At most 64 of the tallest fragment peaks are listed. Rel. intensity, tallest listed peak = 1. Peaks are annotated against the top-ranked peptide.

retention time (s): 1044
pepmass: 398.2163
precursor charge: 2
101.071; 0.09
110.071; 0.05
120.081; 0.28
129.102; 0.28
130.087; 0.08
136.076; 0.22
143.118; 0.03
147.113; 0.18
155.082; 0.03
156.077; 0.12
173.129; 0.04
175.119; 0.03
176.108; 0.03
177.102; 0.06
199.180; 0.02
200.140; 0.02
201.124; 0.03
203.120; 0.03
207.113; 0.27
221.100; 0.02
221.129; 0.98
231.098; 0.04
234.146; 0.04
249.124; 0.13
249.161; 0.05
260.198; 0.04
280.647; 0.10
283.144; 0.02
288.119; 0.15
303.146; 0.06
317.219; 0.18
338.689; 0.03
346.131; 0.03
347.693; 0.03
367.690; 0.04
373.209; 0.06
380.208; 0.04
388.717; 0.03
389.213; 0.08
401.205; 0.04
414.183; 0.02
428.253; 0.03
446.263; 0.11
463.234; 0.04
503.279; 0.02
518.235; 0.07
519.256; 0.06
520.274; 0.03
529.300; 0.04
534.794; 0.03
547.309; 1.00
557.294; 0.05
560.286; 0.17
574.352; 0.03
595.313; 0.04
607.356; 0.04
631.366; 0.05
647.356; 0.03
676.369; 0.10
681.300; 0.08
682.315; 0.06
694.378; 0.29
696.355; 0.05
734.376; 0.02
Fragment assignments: 547.31 is y5, 221.13 is a2, 694.38 is y6, 129.10 is y1-H2O, 120.08 is Imm-F, 147.11 is y1, 317.22 is y3, 288.12 is TEG internal, 249.12 is b2, 446.26 is y4, 676.37 is y6-H2O, 389.21 is parent-H2O++, 130.09 is y1-NH3, 401.21 is TEGL internal, 260.20 is y2, 231.10 is TE internal, 529.30 is y5-H2O, 338.69 is y6-H2O++, 347.69 is y6++, 428.25 is y4-H2O
Leading candidate: TFTEGLK
Conf.: 99%
Runners-up: nothing close
PTMs: none
Chemical formula: C36H58N8O12
Precursor mass error: +0.8 ppm
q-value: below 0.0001
Protein match: DUF4301 domain-containing protein (Celly_1009, F0RE76)
Protein's organism: Cellulophaga lytica
Observed mass: 794.418 Da
Residues the ladder does not order: none

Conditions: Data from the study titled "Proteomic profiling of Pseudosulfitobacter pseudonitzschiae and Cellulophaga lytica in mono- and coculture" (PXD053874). The study covers Cellulophaga lytica and Pseudosulfitobacter pseudonitzschiae. The protease here was trypsin. Instrument = Orbitrap Exploris 480; fragmentation = HCD.